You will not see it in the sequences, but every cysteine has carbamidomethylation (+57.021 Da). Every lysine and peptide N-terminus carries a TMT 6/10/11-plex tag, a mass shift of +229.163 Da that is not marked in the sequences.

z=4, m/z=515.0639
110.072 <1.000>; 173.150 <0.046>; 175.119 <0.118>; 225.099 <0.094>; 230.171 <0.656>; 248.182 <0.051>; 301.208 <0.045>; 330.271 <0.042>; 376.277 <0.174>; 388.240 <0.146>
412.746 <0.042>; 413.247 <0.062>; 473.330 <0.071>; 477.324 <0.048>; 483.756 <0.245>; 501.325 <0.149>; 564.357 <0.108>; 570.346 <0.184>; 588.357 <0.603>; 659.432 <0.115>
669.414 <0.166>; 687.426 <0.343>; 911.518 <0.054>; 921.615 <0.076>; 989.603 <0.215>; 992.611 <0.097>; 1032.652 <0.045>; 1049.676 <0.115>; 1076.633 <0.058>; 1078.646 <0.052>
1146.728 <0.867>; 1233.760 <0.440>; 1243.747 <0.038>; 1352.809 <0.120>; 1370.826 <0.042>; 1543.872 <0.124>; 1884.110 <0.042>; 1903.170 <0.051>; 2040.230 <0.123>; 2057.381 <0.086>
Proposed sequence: ASISVHSPQKSTK (very high)
Calculated mass: 2056.2249 Da
Bonds covered: 12 of 12
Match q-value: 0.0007
Protein match: A-kinase anchor protein 10, mitochondrial (AKAP10, O43572)
Observed mass: 2056.226 Da
Order not shown by the fragments: none
Labelled peaks: 110.072 imm(H), 225.099 int(HS), 230.171 intact tag, 301.208 b1, 376.277 y1, 388.240 b2, 412.746 b6²⁺, 473.330 a3, 477.324 y2, 501.325 b3, 564.357 y3, 570.346 b4-H2O, 588.357 b4, 659.432 a5, 669.414 b5-H2O, 687.426 b5, 911.518 b7, 921.615 y4, 1032.652 y5-NH3, 1049.676 y5, 1146.728 y6, 1233.760 y7, 1352.809 y8-H2O, 1370.826 y8

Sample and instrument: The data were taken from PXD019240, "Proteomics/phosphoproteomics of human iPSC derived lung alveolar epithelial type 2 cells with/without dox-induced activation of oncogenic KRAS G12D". The origin of the sample is Homo sapiens. Enzymatic digestion was performed using trypsin. The data come from Q Exactive HF-X. The peak lists were processed by MaxQuant, which moves fragments of known charge to their 1+ m/z.